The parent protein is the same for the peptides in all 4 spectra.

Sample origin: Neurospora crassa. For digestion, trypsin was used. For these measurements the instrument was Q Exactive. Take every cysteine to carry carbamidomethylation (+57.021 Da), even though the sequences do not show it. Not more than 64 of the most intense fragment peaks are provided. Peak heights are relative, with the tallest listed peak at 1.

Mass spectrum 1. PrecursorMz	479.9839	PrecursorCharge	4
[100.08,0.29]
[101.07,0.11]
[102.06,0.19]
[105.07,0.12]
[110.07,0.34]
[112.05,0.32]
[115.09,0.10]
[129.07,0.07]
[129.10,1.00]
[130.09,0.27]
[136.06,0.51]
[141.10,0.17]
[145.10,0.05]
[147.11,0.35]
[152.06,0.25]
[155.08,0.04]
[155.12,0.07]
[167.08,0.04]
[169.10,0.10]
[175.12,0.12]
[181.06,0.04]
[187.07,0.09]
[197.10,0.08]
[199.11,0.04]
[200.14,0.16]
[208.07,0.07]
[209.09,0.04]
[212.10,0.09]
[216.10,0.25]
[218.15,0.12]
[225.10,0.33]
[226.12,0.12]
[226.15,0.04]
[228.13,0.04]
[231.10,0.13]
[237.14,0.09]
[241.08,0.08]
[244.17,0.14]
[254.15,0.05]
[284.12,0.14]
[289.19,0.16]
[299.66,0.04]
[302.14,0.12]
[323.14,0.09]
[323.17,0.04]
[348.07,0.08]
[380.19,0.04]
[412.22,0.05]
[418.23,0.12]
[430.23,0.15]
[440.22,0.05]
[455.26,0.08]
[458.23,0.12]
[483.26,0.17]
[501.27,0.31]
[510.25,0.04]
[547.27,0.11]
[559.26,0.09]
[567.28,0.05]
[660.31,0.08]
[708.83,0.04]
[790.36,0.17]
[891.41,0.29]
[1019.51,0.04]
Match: AKTEAPADNKTNEEEAAK
Conf.: 99%
Interpreted peaks:
m/z 129.10: y1-H2O
m/z 147.11: y1
m/z 501.27: b5
m/z 891.41: y8
m/z 130.09: y1-NH3
m/z 102.06: E immonium
m/z 790.36: y7
m/z 483.26: b5-H2O
m/z 289.19: y3
m/z 200.14: b2
m/z 430.23: b4
m/z 284.12: int(PAD)
m/z 218.15: y2
m/z 418.23: y4
m/z 302.14: int(TEA)
m/z 547.27: y5
m/z 660.31: y12++
m/z 145.10: y3++
m/z 412.22: b4-H2O
m/z 567.28: y10++
m/z 510.25: y9++
m/z 708.83: y13++
m/z 299.66: b6++
m/z 1019.51: y9

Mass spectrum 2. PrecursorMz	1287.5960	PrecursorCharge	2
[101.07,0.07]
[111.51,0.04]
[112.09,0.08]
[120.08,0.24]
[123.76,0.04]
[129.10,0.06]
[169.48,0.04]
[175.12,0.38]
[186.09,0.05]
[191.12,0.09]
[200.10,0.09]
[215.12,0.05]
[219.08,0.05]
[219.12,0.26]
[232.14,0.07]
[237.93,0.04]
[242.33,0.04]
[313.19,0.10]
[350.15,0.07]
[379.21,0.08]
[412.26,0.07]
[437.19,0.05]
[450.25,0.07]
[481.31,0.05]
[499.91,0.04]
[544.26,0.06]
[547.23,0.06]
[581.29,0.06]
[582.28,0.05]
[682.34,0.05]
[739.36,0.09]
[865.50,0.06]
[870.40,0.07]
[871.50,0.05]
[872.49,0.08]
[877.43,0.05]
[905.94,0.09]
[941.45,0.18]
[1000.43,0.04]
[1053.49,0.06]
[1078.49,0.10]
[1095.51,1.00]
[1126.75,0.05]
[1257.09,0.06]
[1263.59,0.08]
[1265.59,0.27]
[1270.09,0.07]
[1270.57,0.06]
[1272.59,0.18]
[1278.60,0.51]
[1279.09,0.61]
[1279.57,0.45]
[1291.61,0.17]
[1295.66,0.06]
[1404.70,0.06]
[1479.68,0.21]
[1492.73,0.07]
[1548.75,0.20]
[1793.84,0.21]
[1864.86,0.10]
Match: FAMSQQAGGMGSLGRPGAMGTMAFGR
Conf.: 99%
Interpreted peaks:
m/z 1095.51: y11
m/z 1279.09: precursor-NH3++
m/z 1278.60: precursor-H2O++
m/z 175.12: y1
m/z 219.12: b2
m/z 120.08: F immonium
m/z 1793.84: y19-NH3
m/z 1479.68: b15
m/z 1548.75: y16-NH3
m/z 941.45: y9
m/z 1291.61: y13-NH3
m/z 1078.49: y11-NH3
m/z 1864.86: y20-NH3
m/z 191.12: a2
m/z 739.36: y7
m/z 905.94: y19++
m/z 200.10: int(QA)
m/z 379.21: y3
m/z 112.09: R-NH3 immonium
m/z 450.25: y4
m/z 232.14: y2
m/z 350.15: b3
m/z 870.40: y8
m/z 101.07: Q immonium
m/z 547.23: b5-H2O
m/z 1404.70: y14-NH3
m/z 581.29: y5
m/z 877.43: y18++
m/z 215.12: y2-NH3
m/z 186.09: int(AGG)
m/z 219.08: int(MS)
m/z 437.19: b4
m/z 682.34: y6

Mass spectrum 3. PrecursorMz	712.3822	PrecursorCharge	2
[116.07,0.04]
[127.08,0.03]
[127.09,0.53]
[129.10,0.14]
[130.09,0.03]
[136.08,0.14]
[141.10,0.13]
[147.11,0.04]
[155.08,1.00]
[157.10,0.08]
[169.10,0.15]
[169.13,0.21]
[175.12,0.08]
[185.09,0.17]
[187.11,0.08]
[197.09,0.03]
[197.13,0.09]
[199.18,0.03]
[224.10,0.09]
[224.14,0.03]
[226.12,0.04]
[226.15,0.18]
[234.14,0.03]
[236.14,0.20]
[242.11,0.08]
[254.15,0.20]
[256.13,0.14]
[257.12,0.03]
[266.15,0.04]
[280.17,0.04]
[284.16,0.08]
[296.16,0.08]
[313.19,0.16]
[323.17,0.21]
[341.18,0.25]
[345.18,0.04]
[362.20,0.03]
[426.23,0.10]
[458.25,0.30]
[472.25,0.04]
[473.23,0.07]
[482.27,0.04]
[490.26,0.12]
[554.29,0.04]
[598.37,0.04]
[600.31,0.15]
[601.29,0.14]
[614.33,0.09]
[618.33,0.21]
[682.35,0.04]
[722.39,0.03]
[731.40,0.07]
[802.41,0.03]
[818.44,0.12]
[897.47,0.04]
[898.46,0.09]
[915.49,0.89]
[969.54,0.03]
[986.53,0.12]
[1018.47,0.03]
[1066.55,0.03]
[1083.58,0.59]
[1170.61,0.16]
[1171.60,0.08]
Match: GPVSPAPSIQQQSK
Conf.: 99%
Interpreted peaks:
m/z 155.08: b2
m/z 915.49: y8
m/z 1083.58: y10
m/z 127.09: a2
m/z 458.25: y8++
m/z 341.18: b4
m/z 618.33: y5
m/z 169.13: int(PV-CO)
m/z 323.17: b4-H2O
m/z 254.15: b3
m/z 236.14: b3-H2O
m/z 226.15: a3
m/z 185.09: int(SP)
m/z 1170.61: y11
m/z 313.19: a4
m/z 169.10: int(PA)
m/z 600.31: y5-H2O
m/z 129.10: y1-H2O
m/z 256.13: int(SPA)
m/z 601.29: y5-NH3
m/z 141.10: int(PA-CO)
m/z 818.44: y7
m/z 986.53: y9
m/z 490.26: y4
m/z 426.23: int(PSIQ)
m/z 898.46: y8-NH3
m/z 197.13: int(PV)
m/z 187.11: int(VS)
m/z 284.16: int(PVS)
m/z 157.10: int(SP-CO)
m/z 473.23: y4-NH3
m/z 731.40: y6
m/z 554.29: int(PSIQQ)
m/z 147.11: y1
m/z 682.35: int(PSIQQQ)
m/z 897.47: y8-H2O
m/z 472.25: y4-H2O
m/z 345.18: y3-NH3
m/z 266.15: int(PAP)
m/z 234.14: y2
m/z 1066.55: y10-NH3
m/z 257.12: int(QQ)
m/z 130.09: y1-NH3
m/z 362.20: y3

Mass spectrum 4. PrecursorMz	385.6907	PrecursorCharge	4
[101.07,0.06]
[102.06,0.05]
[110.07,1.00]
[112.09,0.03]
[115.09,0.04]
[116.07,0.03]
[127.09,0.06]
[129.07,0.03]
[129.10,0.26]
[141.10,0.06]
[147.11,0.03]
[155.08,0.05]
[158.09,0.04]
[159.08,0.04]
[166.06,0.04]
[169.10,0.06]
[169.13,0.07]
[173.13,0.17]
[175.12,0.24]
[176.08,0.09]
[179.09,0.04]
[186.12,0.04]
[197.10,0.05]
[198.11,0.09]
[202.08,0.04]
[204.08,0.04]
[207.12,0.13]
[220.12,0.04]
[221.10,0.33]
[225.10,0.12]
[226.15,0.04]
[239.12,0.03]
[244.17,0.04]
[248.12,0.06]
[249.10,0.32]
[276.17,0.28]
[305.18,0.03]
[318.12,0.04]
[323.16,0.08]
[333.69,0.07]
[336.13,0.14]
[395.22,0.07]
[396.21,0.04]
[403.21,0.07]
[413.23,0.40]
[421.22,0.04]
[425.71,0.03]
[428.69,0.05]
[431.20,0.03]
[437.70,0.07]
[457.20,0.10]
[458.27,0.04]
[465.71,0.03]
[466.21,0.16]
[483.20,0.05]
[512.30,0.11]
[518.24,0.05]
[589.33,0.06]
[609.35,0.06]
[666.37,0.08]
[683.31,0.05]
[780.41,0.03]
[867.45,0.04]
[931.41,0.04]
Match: (pyro)-QHSISHSNGPVHTR
Conf.: 99%
Interpreted peaks:
m/z 110.07: H immonium
m/z 413.23: y3
m/z 221.10: a2
m/z 249.10: b2
m/z 276.17: y2
m/z 175.12: y1
m/z 466.21: b9++
m/z 336.13: b3
m/z 207.12: y3++
m/z 225.10: int(HS)
m/z 512.30: y4
m/z 457.20: b9-H2O++
m/z 198.11: y3-H2O++
m/z 666.37: y6
m/z 333.69: y6++
m/z 437.70: b8++
m/z 395.22: y3-H2O
m/z 101.07: Q immonium
m/z 609.35: y5
m/z 127.09: int(GP-CO)
m/z 428.69: b8-H2O++
m/z 197.10: int(HS-CO)
m/z 155.08: int(GP)
m/z 518.24: b5-H2O
m/z 867.45: y8
m/z 202.08: int(SN)
m/z 318.12: b3-H2O
m/z 158.09: y1-NH3
m/z 931.41: b9
m/z 431.20: b4-H2O
m/z 239.12: int(HT)
m/z 112.09: R-NH3 immonium
m/z 305.18: y5++
m/z 425.71: y8-NH3++
m/z 780.41: y7

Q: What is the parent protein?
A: MIF4G domain-containing protein (NCU07868, U9WGE0).